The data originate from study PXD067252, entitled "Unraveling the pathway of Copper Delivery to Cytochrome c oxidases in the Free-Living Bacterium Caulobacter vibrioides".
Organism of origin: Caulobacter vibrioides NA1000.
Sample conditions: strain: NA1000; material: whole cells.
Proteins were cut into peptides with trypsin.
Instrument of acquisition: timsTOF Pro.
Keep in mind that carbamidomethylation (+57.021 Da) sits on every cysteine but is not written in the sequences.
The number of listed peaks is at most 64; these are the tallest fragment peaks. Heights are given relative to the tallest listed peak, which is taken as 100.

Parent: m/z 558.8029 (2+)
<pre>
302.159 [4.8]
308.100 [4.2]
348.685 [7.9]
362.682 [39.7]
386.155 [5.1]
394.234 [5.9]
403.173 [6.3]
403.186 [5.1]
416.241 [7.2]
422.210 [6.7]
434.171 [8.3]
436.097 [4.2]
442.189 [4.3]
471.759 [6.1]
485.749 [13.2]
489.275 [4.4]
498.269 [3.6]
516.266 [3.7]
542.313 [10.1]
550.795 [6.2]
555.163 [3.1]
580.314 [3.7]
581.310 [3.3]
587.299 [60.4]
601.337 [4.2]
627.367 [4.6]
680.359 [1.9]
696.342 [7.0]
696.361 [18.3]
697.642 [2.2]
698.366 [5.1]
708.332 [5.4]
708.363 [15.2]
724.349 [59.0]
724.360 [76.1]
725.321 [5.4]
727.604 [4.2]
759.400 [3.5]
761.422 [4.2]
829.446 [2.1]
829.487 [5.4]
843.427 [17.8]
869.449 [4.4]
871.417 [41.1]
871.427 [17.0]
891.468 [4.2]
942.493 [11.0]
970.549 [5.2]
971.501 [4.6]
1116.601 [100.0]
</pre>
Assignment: MRDIAHFVK
Confidence: confident, 99%
Lower-ranked matches: none
Mods: none | Monoisotopic mass: 1115.5910 Da | Error: +0.2 ppm | Explained intensity: 55% | Backbone bonds with an ion: 7 of 8 | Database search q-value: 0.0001 | From protein: methylmalonate-semialdehyde dehydrogenase (CoA acylating) (CCNA_02357, A0A0H3CA89) | Taxon: Caulobacter vibrioides | Neutral mass: 1115.591 Da | Order not fixed by the main ion series: M1-R2
Labelled peaks:
<pre>
302.159 [4.8] = ?
308.100 [4.2] = ?
348.685 [7.9] = ?
362.682 [39.7] = b6^2
386.155 [5.1] = b3-17
394.234 [5.9] = ?
403.173 [6.3] = b3
403.186 [5.1] = ?
416.241 [7.2] = ?
422.210 [6.7] = ?
434.171 [8.3] = ?
436.097 [4.2] = ?
442.189 [4.3] = ?
471.759 [6.1] = ?
485.749 [13.2] = b8^2
489.275 [4.4] = ?
498.269 [3.6] = ?
516.266 [3.7] = b4
542.313 [10.1] = ?
550.795 [6.2] = ?
555.163 [3.1] = ?
580.314 [3.7] = ?
581.310 [3.3] = ?
587.299 [60.4] = b5
601.337 [4.2] = y5
627.367 [4.6] = ?
680.359 [1.9] = ?
696.342 [7.0] = ?
696.361 [18.3] = a6
697.642 [2.2] = ?
698.366 [5.1] = ?
708.332 [5.4] = ?
708.363 [15.2] = ?
724.349 [59.0] = ?
724.360 [76.1] = b6
725.321 [5.4] = ?
727.604 [4.2] = ?
759.400 [3.5] = ?
761.422 [4.2] = ?
829.446 [2.1] = y7
829.487 [5.4] = ?
843.427 [17.8] = a7
869.449 [4.4] = ?
871.417 [41.1] = ?
871.427 [17.0] = b7
891.468 [4.2] = ?
942.493 [11.0] = ?
970.549 [5.2] = ?
971.501 [4.6] = ?
1116.601 [100.0] = parent
</pre>